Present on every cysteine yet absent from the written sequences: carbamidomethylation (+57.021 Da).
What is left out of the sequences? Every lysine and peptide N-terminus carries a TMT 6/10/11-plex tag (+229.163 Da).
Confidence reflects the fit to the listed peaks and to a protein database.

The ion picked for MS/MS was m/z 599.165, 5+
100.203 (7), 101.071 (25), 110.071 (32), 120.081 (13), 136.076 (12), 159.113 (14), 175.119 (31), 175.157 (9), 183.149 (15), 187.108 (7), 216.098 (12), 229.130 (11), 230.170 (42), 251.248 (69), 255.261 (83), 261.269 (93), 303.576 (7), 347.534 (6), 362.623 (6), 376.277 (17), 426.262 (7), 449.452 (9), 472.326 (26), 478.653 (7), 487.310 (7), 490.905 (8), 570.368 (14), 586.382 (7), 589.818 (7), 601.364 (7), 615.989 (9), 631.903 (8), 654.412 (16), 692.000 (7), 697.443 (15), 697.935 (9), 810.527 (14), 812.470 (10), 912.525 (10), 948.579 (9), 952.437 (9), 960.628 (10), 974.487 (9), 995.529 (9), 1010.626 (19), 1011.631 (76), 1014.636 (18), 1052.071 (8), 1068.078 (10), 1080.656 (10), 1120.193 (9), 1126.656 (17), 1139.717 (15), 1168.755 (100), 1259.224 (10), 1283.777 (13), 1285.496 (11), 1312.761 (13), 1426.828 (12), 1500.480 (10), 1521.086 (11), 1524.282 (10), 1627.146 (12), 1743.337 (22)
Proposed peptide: RKPGLEPASQSVDPIKELIAR (probable, 90%)
Modifications: only the fixed ones
Molecular formula: C125[13C]12H234N33[15N]3O37
Theoretical neutral mass: 2990.7849 Da
Measured neutral mass: 2990.789 Da
Order not fixed by the main ion series: R1-E6, P7-A8, Q10-V12, P14-K16, L18-A20
Marked peaks:
  175.119 y1
  472.326 y4
  601.364 y5
  1168.755 y8
  1283.777 y9
  1139.717 b6
  570.368 b6(2+)
  654.412 b8(2+)
  697.935 b9(2+)
  912.525 b13(2+)
  229.130 y2-NH3
  1068.078 y18-NH3(2+)
  697.443 int(PIKE)
  810.527 int(PIKEL)
  101.071 immonium Q
  230.170 whole tag

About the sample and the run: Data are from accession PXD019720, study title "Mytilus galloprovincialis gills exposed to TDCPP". Species of origin: Mytilus galloprovincialis. The proteins were cleaved with trypsin. Measured on LTQ Orbitrap Elite.